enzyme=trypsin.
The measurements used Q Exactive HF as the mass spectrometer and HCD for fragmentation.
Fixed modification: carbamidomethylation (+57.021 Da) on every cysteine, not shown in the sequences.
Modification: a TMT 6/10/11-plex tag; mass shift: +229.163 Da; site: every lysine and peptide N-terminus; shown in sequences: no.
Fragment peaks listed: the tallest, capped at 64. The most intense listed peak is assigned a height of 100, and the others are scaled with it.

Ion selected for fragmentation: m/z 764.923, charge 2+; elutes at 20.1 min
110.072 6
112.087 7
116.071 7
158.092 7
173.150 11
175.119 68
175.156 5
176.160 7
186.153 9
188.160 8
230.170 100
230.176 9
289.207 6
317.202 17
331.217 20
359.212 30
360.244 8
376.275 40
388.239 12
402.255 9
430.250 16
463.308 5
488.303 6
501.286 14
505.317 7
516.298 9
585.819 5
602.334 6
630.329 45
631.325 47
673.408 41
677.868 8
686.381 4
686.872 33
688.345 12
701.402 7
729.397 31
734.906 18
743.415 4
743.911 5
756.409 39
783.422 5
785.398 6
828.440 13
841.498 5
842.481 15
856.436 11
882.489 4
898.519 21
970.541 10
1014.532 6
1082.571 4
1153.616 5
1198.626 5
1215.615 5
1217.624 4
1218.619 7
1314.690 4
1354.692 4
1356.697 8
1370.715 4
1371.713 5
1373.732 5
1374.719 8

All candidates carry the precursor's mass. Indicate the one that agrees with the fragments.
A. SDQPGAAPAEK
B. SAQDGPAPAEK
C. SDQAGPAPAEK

SAQDGPAPAEK (B).

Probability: 99%
Fragment annotation: 230.17 is cleaved tag; 289.21 is a1; 317.20 is b1; 360.24 is a2; 376.28 is y1; 388.24 is b2; 488.30 is a3; 505.32 is y2; 516.30 is b3; 631.33 is b4; 673.41 is y4; 688.35 is b5; 756.41 is precursor-NH3(2+); 785.40 is b6; 828.44 is a7; 841.50 is y6; 856.44 is b7; 898.52 is y7
Apparently also in the isolation window: EAAEVLQNNRR/2 at m/z 764.92, with 175.12 is y1; 331.22 is y2; 430.25 is b2; 501.29 is b3; 630.33 is b4; 729.40 is b5; 842.48 is b6; 970.54 is b7; 1198.63 is b9